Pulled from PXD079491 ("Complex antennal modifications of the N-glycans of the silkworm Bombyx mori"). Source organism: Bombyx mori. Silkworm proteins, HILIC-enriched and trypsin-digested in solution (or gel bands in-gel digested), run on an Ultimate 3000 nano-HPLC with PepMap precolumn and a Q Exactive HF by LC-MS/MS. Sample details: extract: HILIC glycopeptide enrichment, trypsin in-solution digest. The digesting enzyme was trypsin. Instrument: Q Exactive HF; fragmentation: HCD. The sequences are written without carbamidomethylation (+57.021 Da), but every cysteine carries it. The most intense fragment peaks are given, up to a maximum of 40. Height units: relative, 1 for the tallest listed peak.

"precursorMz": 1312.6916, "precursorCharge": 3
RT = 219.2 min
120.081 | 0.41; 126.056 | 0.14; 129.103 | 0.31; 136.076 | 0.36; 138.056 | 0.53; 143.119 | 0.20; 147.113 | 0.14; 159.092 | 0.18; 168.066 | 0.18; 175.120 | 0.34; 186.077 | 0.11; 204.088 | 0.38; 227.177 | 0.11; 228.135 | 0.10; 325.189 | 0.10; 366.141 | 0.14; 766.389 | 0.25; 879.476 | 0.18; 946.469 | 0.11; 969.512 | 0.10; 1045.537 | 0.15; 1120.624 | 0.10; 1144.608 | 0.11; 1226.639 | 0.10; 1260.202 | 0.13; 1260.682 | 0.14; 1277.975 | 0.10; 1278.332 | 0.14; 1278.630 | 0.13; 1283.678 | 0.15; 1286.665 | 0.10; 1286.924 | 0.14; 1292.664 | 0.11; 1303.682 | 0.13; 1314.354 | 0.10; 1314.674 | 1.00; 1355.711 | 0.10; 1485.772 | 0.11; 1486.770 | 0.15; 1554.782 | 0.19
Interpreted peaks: [(175.120, "y1 +R"), (766.389, "y6"), (879.476, "y7 +L"), (1120.624, "y9 +QI"), (1283.678, "y10 +Y"), (1554.782, "y13 +AEA"), (946.469, "b9"), (1045.537, "b10 +V"), (1144.608, "b11 +V"), (1485.772, "b14 +NNL"), (1486.770, "y27-H2O++"), (325.189, "internal-NLP"), (136.076, "imm Y"), (159.092, "imm W")]
Shortlist:
  KGESGSTWLVVNNLPVQEISGSVAEAYQILSQNVYR - highly likely
PTMs: none | Calculated monoisotopic mass: 3935.0065 Da | Mass error: +11.8 ppm | Explained intensity: 32% | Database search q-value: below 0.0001